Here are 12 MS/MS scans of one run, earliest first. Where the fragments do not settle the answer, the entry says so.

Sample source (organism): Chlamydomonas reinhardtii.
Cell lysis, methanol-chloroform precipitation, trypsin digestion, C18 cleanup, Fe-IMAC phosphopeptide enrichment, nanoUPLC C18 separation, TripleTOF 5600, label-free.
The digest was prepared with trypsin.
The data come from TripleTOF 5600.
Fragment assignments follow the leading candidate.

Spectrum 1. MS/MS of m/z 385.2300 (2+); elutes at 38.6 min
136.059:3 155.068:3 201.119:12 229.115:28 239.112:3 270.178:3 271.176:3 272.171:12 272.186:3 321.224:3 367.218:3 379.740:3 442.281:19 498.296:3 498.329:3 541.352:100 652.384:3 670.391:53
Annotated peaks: b(2) 229.12; y(5)^2+ 271.18; y(2) 272.17; y(4) 442.28; b(5) 498.30; y(5) 541.35
Proposed peptide: LDVAVPR - very weak, 30%; anything else - moderate, 70%

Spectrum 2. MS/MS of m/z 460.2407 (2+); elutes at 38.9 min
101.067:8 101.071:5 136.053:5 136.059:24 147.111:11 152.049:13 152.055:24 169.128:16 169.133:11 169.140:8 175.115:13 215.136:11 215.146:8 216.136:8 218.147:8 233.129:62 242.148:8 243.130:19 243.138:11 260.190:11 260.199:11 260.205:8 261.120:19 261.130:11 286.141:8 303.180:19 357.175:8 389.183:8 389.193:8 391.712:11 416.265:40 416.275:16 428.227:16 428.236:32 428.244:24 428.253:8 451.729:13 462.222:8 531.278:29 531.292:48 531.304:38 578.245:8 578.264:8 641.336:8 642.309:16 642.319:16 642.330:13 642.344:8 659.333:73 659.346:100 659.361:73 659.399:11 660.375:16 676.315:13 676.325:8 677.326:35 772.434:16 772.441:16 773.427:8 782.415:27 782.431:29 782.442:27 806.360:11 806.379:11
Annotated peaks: nothing assigned
Proposed peptide: none found
Several fragments fit a peptide of similar m/z: M[Oxidation]LQDIQR, charge 2, m/z 460.24; its peaks: y(2) 303.18; b(3) 389.18; y(3) 416.27; y(4) 531.29; y(5) 659.35; y(6) 772.43

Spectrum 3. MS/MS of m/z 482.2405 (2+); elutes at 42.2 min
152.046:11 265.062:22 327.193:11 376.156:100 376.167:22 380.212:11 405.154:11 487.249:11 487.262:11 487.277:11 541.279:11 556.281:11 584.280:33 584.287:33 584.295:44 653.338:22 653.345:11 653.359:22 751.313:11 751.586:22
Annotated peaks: nothing assigned
Proposed peptide: unassigned

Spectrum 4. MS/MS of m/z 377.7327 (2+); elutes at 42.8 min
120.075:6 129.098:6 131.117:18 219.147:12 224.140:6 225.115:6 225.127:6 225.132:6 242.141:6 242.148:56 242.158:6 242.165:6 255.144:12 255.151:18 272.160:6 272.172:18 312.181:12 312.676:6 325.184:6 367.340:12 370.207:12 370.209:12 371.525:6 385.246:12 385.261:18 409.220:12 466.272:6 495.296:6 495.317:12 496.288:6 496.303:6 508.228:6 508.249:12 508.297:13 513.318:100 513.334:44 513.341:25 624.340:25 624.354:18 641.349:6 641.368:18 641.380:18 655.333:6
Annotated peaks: nothing assigned
Proposed peptide: none found

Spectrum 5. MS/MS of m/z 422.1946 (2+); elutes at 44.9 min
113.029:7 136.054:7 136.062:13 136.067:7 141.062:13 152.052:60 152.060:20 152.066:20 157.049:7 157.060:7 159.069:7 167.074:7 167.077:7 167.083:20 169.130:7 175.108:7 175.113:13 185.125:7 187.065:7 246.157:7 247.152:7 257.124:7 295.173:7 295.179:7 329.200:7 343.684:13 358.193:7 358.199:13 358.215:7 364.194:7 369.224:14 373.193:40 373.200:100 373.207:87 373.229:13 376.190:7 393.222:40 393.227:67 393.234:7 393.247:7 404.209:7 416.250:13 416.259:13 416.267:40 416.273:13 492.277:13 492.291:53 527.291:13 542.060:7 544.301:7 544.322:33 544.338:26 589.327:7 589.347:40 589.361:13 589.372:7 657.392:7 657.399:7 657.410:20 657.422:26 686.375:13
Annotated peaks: b(2)-98 157.06; y(2) 246.16; y(5)^2+ 295.18; prec-98^2+ 373.20; y(3) 393.23; y(4) 492.29; y(5) 589.35
Proposed peptide: SS[Phospho]PVFAR - weak, 50%; S[Phospho]SPVFAR - very weak, 15%; anything else - very weak, 35%
The fragments leave the site open.

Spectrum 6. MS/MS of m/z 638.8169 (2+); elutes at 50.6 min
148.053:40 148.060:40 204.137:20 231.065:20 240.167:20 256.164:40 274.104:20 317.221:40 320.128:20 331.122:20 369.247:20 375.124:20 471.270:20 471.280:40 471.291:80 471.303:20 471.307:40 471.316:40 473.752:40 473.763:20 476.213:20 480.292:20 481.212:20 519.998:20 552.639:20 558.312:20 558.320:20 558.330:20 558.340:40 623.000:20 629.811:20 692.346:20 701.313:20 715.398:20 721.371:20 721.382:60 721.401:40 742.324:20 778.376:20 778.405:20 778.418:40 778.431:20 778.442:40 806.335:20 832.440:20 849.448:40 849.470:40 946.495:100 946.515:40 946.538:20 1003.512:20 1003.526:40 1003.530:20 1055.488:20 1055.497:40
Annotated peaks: nothing assigned
Proposed peptide: unidentified

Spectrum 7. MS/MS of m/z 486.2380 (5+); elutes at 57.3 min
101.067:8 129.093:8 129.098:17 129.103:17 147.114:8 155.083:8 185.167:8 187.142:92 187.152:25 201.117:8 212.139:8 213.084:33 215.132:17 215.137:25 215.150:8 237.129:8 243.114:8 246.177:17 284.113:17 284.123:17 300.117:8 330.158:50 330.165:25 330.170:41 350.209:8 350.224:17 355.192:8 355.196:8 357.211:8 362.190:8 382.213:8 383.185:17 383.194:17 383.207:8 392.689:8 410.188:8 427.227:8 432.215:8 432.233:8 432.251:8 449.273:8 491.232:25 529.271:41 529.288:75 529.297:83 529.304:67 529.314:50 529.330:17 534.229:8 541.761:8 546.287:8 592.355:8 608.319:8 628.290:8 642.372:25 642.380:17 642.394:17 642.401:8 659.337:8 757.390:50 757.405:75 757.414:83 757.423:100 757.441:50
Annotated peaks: nothing assigned
Proposed peptide: no peptide assigned

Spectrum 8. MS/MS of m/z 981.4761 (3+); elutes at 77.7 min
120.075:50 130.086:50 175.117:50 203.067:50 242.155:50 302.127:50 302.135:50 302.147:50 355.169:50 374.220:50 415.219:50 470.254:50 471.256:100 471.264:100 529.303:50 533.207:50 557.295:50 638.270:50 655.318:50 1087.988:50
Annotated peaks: y(1) 175.12; b(2) 203.07; b(3) 302.14; y(4) 374.22; y(5) 471.26; a(6) 529.30; y(10)-17^2+ 533.21; b(6) 557.30; y(6) 638.27; y(7)-98 655.32; y(24)-98^2+ 1087.99
Proposed peptide: SDVAALIVGGGLAGGHEVAGEEAEDS[Phospho]PAAGR - strong, 90%
Chemical formula: C119H193N36O49P
Share of listed intensity explained: 55%
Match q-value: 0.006
Species: Chlamydomonas reinhardtii

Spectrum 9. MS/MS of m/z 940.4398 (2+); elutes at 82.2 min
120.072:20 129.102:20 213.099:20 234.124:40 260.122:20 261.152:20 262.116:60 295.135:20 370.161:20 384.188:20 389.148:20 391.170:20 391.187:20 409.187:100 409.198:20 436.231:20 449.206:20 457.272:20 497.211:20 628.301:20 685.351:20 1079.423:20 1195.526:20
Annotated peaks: y(1)-18 129.10; a(2) 234.12; b(2) 262.12; b(3)-18 391.17; b(3) 409.19; y(9)-17 1079.42; y(10) 1195.53
Proposed peptide: NFFLYVQDYDESDPK - weak, 60%; anything else - weak, 40%

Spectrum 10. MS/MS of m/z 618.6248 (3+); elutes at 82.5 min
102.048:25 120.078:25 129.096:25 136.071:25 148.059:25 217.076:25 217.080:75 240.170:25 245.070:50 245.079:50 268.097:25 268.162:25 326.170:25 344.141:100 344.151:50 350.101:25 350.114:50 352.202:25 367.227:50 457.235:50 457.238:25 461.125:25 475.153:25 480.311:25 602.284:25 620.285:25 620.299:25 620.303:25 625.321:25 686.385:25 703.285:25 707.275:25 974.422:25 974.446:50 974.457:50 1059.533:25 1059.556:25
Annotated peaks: nothing assigned
Proposed peptide: no confident match

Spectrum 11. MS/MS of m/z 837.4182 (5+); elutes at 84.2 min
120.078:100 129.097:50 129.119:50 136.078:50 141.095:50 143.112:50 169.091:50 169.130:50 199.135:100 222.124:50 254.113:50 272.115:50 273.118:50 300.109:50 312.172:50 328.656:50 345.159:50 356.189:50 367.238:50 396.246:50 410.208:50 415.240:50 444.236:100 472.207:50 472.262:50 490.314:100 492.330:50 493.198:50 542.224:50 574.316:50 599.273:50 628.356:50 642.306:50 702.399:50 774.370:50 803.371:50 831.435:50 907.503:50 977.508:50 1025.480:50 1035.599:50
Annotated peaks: nothing assigned
Proposed peptide: no peptide assigned

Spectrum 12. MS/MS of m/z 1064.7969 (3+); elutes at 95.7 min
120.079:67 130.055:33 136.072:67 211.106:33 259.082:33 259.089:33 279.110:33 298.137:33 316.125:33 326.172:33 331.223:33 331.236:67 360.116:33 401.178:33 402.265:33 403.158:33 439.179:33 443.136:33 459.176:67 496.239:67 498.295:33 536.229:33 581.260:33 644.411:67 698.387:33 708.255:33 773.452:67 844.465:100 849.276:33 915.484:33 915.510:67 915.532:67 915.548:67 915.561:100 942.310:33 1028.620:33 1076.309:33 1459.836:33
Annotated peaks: y(3) 331.24; y(4) 402.27; y(7) 773.45; y(8) 844.47; y(9) 915.51; b(9) 1076.31
Proposed peptide: ADGEY[Phospho]DSEEDWEEVDEDALAAEELAALK - weak, 45%; ADGEYDS[Phospho]EEDWEEVDEDALAAEELAALK - very weak, 15%; anything else - weak, 40%
The fragments leave the site open.